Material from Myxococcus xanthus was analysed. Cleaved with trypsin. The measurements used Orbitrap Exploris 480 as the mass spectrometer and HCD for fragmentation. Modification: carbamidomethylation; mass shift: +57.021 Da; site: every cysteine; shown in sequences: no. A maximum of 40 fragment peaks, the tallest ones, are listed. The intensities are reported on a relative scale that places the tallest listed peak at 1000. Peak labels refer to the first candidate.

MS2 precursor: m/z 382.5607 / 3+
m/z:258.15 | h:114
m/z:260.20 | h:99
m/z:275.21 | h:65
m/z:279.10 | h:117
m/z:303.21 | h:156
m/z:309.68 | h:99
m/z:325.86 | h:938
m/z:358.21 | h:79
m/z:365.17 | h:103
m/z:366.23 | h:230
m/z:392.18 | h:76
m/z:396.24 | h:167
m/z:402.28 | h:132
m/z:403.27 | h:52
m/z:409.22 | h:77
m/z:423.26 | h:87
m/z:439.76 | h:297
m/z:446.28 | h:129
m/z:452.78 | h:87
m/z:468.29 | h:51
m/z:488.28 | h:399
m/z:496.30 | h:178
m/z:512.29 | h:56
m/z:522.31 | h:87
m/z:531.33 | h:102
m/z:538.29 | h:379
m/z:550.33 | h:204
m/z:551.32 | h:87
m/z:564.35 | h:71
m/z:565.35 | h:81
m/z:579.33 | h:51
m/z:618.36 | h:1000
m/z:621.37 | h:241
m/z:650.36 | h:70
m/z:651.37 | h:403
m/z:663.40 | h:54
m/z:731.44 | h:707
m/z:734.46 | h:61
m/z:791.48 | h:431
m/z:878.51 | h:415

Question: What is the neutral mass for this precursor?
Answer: 1144.660 Da, which is the difference m/z − 1.00728 multiplied by 3.

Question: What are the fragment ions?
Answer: [(618.36, "y(5)"), (325.86, "y(8)^3+"), (731.44, "y(6)"), (878.51, "y(7)"), (488.28, "y(8)^2+"), (439.76, "y(7)^2+"), (366.23, "y(6)^2+"), (303.21, "y(2)"), (402.28, "y(3)"), (531.33, "y(4)"), (309.68, "y(5)^2+"), (358.21, "internal-PFI")]

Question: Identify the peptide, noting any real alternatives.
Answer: AVPFISEVKR (99%)